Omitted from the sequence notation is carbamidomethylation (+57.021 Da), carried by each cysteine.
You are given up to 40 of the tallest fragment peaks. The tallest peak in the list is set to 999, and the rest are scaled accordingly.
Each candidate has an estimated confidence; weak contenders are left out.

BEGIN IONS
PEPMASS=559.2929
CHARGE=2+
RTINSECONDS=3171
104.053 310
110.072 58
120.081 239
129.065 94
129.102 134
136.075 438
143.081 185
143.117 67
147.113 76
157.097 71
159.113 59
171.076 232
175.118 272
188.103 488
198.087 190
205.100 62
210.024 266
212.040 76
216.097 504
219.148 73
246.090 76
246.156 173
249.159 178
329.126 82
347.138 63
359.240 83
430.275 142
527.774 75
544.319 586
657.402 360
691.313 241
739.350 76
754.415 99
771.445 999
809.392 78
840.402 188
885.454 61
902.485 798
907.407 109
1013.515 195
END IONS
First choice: NTMNINAIAR - confident, 99%
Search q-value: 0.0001 | Source protein: Lipoxygenase (AXG93_4776s1460, A0A176VTP0) | Organism: Marchantia polymorpha | Precursor neutral mass: 1116.571 Da
Fragment matches:
104.05  M immonium
175.12  y1
188.10  a2
198.09  b2-H2O
216.10  b2
246.09  int. MN
246.16  y2
329.13  b3-H2O
347.14  b3
359.24  y3
430.28  y4
544.32  y5
657.40  y6
754.42  y7-NH3
771.45  y7
885.45  y8-NH3
902.49  y8

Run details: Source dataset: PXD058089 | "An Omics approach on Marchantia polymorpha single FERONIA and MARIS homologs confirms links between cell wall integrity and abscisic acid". The sample analysed here came from Marchantia polymorpha. The sample: run type: fraction series; material: thallus with rhizoids; pooled conditions: Tak-1, Tak-2, Mpfer-1, Mpmri-1; extract: strong cation exchange fractionation; fraction: SCX fraction 7. Proteins were digested with trypsin. For these measurements the instrument was Q Exactive Plus and fragmentation was done by HCD.